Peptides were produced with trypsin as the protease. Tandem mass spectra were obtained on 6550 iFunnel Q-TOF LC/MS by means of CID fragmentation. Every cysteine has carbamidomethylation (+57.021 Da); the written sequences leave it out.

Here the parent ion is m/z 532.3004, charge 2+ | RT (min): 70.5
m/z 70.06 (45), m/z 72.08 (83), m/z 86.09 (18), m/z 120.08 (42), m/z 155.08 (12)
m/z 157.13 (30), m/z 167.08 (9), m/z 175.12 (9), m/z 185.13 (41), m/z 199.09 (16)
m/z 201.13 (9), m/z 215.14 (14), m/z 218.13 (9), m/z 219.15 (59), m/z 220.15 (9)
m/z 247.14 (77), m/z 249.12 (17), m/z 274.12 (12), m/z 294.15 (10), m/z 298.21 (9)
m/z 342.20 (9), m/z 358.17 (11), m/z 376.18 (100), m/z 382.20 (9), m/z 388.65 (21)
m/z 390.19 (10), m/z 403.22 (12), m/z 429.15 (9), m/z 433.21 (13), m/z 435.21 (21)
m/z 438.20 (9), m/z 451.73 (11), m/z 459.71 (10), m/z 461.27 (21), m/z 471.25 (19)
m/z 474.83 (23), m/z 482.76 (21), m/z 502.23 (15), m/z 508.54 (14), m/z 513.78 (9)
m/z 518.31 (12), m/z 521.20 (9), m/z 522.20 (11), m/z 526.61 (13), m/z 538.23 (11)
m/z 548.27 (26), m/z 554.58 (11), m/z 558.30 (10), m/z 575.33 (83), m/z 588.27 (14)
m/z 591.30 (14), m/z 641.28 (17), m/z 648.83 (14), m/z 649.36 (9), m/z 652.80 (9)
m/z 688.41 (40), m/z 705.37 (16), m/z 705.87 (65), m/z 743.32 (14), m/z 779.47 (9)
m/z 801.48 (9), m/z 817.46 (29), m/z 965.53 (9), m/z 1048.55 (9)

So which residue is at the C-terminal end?
Arginine, i.e. R.

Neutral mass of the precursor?
1062.586 Da. Working: subtract the proton mass 1.00728 from the m/z, then multiply by 2.

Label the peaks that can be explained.
mz,ion
518.31,y4
575.33,y5 +G
688.41,y6 +I
817.46,y7 +E
482.76,y8++ +F
247.14,b2 +VF
376.18,b3 +E
558.30,y5-NH3
219.15,a2
155.08,int. GP
70.06,imm P
72.08,imm V
86.09,imm L/I
120.08,imm F

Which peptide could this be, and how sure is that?
VFEIGPVFR 99%

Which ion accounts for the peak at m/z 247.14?
m/z 247.14 corresponds to b2, i.e. the first 2 residues (VF), charge 1+.

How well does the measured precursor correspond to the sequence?
The computed m/z is 532.3004; the error is therefore 0.0 ppm.

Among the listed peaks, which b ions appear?
b2 and b3.